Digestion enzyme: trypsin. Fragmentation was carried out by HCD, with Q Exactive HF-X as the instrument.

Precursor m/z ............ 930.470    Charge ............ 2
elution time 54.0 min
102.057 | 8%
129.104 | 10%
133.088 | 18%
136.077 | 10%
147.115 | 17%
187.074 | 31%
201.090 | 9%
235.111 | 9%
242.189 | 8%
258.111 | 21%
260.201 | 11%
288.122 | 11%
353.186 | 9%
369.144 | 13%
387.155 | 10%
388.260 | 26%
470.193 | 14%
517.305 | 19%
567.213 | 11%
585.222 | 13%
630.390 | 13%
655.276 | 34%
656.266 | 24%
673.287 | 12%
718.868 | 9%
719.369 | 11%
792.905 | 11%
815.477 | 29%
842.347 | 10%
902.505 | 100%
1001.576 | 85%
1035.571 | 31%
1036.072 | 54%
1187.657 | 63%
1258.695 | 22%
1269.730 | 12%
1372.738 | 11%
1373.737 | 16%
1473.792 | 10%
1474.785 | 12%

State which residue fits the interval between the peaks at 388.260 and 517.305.
Delta = 129.045; match: glutamate (E) (residue mass 129.043).

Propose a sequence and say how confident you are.
1) EAGETNAWVSGQIEGALK (confidence 99%)

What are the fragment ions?
102.06 -> a1; 129.10 -> y1-H2O; 147.12 -> y1; 187.07 -> internal GE; 201.09 -> b2; 242.19 -> y2-H2O; 258.11 -> b3; 260.20 -> y2; 288.12 -> internal GET; 369.14 -> b4-H2O; 387.16 -> b4; 388.26 -> y4; 470.19 -> b5-H2O; 517.31 -> y5; 585.22 -> b6-NH3; 630.39 -> y6; 655.28 -> b7-H2O; 656.27 -> b7-NH3; 673.29 -> b7; 815.48 -> y8; 842.35 -> b8-NH3; 902.51 -> y9; 1001.58 -> y10; 1187.66 -> y11; 1258.70 -> y12; 1372.74 -> y13; 1373.74 -> y13+i; 1473.79 -> y14; 1474.79 -> y14+i

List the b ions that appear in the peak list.
b2, b3, b4 and b7.